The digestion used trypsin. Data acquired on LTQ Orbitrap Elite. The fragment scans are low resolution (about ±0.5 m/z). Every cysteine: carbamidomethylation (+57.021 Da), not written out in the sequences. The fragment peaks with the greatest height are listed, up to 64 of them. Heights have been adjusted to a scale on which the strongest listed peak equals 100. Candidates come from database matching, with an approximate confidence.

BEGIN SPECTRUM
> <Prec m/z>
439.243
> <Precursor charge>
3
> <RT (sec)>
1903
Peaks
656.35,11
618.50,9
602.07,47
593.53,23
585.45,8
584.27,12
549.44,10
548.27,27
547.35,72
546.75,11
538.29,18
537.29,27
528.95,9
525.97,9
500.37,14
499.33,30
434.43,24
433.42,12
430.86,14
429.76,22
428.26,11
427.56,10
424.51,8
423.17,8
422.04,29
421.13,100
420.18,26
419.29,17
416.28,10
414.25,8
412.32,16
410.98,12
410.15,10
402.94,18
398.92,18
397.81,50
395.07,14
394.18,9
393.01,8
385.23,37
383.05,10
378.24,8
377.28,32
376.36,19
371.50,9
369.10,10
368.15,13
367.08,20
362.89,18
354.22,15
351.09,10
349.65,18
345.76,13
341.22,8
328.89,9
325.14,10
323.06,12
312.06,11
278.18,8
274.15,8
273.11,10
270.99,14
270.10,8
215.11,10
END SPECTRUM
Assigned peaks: y_4 547.35 | y_5 618.50 | y_9^2 537.29 | y_10^2 602.07 | b_5 584.27 | b_7^2 385.23 | a_2 215.11 | y_4 13C 548.27
Possible peptides:
1. IERGQNALWTK - 0.99
Formula: C58H94N18O17
Calculated mass: 1314.7044 Da
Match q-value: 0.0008